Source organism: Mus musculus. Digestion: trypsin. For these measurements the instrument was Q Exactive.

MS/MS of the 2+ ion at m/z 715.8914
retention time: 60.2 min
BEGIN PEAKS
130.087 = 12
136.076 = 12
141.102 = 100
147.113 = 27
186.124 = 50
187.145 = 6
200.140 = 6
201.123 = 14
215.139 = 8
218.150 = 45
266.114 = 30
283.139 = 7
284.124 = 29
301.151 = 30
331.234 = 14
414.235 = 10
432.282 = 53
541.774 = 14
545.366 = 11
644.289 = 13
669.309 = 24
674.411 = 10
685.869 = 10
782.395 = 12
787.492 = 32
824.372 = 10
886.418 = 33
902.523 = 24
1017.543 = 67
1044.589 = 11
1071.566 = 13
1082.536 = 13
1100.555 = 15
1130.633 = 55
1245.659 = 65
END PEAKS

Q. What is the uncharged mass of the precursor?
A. The expression (m/z − 1.00728) × 2 evaluates to 1429.768 Da.

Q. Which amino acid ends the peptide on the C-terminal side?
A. Lysine [K].

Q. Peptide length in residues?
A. The peptide has 12 residues.

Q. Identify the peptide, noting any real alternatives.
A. (cam)-KDIDDLELTLAK
Estimated confidence: 90%

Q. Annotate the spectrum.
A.
147.113,y1
218.150,y2
331.234,y3
432.282,y4
545.366,y5
674.411,y6
787.492,y7
902.523,y8
1017.543,y9
1130.633,y10
1245.659,y11
186.124,b1
301.151,b2
414.235,b3
644.289,b5
886.418,b7
1100.555,b9
130.087,y1-NH3
200.140,y2-H2O
201.123,y2-NH3
283.139,b2-H2O
284.124,b2-NH3
1082.536,b9-H2O
541.774,b9-H2O^2
187.145,internal LT-CO
215.139,internal LT

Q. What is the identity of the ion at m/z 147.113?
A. The peak at m/z 147.113 is the ion y1, which here means the last residue (K), charge 1+.

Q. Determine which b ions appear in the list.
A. b1, b2, b3, b5, b7 and b9.

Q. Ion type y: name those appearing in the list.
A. y1, y2, y3, y4, y5, y6, y7, y8, y9, y10 and y11.

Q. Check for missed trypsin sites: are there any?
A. Missed sites: 1, after K1.